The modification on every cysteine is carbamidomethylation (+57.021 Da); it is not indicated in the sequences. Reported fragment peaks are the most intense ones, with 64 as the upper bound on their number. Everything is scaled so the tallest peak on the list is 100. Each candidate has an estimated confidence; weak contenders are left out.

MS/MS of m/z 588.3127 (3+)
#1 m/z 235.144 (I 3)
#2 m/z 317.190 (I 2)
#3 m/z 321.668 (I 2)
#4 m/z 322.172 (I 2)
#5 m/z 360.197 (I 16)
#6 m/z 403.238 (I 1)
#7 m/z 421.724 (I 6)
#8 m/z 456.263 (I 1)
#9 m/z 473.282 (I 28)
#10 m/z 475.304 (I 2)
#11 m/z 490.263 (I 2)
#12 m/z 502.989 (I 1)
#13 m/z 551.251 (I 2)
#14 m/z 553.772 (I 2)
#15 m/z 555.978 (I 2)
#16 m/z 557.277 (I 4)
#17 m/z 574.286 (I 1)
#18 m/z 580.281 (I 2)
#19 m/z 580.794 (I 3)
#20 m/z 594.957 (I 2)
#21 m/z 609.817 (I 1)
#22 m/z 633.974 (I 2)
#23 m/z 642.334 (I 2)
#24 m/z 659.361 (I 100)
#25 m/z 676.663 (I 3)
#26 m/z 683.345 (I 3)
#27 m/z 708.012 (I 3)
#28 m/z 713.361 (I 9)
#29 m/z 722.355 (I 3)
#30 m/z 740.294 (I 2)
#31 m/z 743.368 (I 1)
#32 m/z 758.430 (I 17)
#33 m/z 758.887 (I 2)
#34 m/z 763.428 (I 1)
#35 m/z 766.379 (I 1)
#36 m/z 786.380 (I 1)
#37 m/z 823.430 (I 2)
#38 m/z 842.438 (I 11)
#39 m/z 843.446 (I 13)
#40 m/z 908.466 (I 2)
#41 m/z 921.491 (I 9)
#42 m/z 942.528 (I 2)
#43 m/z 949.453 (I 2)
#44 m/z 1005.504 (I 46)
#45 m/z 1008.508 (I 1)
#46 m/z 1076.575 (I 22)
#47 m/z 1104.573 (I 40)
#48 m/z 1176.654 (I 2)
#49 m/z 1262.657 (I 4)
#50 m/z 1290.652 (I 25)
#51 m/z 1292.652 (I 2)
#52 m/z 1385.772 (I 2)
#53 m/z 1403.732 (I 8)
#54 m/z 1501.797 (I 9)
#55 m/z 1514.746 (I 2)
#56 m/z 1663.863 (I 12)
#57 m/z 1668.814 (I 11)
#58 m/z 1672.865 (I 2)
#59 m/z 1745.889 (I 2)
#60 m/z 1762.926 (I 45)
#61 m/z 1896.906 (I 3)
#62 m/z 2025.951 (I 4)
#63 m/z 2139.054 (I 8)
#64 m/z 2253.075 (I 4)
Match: VYDHLK[hydroxyisobutyryl]YVWLQGR
Confidence: fairly confident
Not ruled out: -
Modifications: hydroxyisobutyrylation on K6
Mass error: -2.2 ppm
Matched intensity: 75%
Cleavages seen: 7 of 12
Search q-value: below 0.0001
Source protein: N-acylglucosamine 2-epimerase (Renbp, P82343)
Location: 48-60
Protein's organism: Mus musculus
Observed mass: 1761.916 Da
Residues whose order the peaks leave open: Y2-D3, H4-K6, Q11-R13
Peak assignments: 235.144 = a2; 321.668 = y5-NH3^2; 360.197 = y3; 421.724 = b6^2; 473.282 = y4; 642.334 = y5-NH3; 659.361 = y5; 758.430 = y6; 823.430 = y12-H2O^2; 842.438 = b6; 921.491 = y7; 1005.504 = b7; 1076.575 = a8; 1104.573 = b8; 1262.657 = a9; 1290.652 = b9; 1385.772 = y10; 1403.732 = b10; 1663.863 = y12; 1762.926 = prec

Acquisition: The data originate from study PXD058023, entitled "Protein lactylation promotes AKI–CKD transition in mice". The sample analysed here came from Mus musculus. Conditions of this sample: material: kidney. Proteins were digested with trypsin. Spectra were acquired on timsTOF Pro. The peak lists were processed by MaxQuant, which moves fragments of known charge to their 1+ m/z.